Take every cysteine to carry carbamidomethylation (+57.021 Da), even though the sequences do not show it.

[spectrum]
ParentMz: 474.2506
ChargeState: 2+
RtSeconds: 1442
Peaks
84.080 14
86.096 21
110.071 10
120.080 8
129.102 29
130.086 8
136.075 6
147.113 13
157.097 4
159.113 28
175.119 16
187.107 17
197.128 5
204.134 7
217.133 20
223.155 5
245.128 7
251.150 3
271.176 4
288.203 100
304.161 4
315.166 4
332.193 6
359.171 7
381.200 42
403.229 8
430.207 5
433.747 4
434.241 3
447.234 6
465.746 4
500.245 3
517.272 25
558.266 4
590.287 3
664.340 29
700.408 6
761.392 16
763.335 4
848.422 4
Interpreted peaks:
147.113 y1
204.134 y2
332.193 y3
403.229 y4
517.272 y5
664.340 y6
761.392 y7
381.200 y7²⁺
848.422 y8
187.107 b2
129.102 y1-H2O
130.086 y1-NH3
315.166 y3-NH3
500.245 y5-NH3
159.113 a2
217.133 internal-PF-CO
245.128 internal-PF
359.171 internal-PFN
430.207 internal-PFNA
558.266 internal-PFNAQ
84.080 Imm-K-NH3
120.080 Imm-F
Best match: VSPFNAQGK
Estimated confidence: 0.99
Other possibilities: none found
Formula: C42H66N12O13
Theoretical neutral mass: 946.4872 Da
Mass error: -0.6 ppm
Share of listed intensity explained: 59%
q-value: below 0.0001
Protein match: Peptide chain release factor 2 (prfB, A0A0S3UK89)
Location: 199-207
Protein's organism: Prevotella intermedia
Stretches of unproven order: none

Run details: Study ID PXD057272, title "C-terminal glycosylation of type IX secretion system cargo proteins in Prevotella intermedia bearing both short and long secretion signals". Species of origin: Prevotella intermedia ATCC 25611 = DSM 20706. The sample: strain: ATCC 25611; medium: brain-heart infusion and tryptic soy broth with hemin, vitamin K and cysteine; time: 24 h growth. Proteins were digested with trypsin. Spectra were acquired on Orbitrap Fusion Lumos.